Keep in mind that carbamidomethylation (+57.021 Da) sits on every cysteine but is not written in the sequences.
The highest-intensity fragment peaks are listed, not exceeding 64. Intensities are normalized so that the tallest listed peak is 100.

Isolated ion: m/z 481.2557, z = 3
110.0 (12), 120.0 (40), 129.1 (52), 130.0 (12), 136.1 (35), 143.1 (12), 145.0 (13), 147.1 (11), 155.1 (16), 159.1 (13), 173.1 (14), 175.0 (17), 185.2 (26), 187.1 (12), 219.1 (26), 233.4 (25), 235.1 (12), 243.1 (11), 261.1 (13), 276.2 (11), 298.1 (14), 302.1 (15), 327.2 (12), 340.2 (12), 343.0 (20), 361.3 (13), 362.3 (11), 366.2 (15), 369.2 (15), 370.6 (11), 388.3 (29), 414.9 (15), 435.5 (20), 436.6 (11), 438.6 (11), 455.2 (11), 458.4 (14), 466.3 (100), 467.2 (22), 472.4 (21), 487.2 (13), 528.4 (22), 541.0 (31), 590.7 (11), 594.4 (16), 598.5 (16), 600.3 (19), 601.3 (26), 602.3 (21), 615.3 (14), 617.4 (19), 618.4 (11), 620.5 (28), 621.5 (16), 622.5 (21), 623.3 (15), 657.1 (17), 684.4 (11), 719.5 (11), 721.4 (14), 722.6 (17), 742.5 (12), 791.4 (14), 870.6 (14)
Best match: M(ox)VDPLEFKPPPR
Probability correct: 99%
Also possible: nothing close
Formula: C66H104N16O18S; Theoretical neutral mass: 1440.7435 Da; Matched intensity: 25%; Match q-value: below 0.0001; Source protein: Serine-rich adhesin platelets domain-containing (TGME49_310970, S8EYB9); Location: 2823-2834; Protein's organism: Toxoplasma gondii; Order taken from the database: M1-V2, P4-L5, E6-F7
Fragment annotation:
175.0,y1
369.2,y3
466.3,y4
594.4,y5
870.6,y7
541.0,y9^2
598.5,y10^2
219.1,a2
120.0,F immonium
467.2,y4 isotope

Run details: Material from Toxoplasma gondii was analysed. Digestion of the proteins employed trypsin. Data were collected on Orbitrap Eclipse. Fragment masses are of low resolution, good to about 0.5 m/z.